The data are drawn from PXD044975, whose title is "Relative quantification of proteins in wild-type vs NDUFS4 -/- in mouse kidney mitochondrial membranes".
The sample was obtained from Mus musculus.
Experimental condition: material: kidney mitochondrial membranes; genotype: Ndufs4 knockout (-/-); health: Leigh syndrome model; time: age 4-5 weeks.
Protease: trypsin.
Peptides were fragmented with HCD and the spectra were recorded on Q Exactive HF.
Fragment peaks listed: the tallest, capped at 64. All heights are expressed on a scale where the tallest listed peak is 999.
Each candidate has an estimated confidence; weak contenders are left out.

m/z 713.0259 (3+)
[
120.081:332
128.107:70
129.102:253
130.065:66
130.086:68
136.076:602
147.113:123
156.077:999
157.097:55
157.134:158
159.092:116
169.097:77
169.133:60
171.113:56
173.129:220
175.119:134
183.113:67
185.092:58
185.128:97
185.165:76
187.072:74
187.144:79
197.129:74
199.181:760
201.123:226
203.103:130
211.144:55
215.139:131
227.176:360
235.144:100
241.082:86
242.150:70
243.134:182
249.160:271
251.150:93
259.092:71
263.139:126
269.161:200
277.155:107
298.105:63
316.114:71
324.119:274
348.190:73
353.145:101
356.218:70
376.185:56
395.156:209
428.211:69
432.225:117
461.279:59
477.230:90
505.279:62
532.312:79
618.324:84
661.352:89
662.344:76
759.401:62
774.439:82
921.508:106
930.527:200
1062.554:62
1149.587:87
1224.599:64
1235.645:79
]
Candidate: ILEEGMAASPEHIDVIYLH (fairly high)
Modifications: none
Elemental formula: C96H149N23O30S
Calculated mass: 2136.0561 Da
Error: -0.1 ppm
Intensity explained: 39%
Source protein: Peroxisomal bifunctional enzyme (Ehhadh, Q9DBM2)
Precursor neutral mass: 2136.056 Da
Termini: one end was not made by the enzyme
Order taken from the database: E4-S9, P10-E11, H12-I13, D14-I16
Annotation: [(156.08, "y1"), (269.16, "y2"), (432.23, "y3"), (759.40, "y6"), (505.28, "y8(2+)"), (1235.65, "y10"), (618.32, "y10(2+)"), (227.18, "b2"), (356.22, "b3"), (251.15, "y2-H2O"), (199.18, "a2"), (298.11, "internal EEG-H2O"), (316.11, "internal EEG"), (136.08, "Imm-Y")]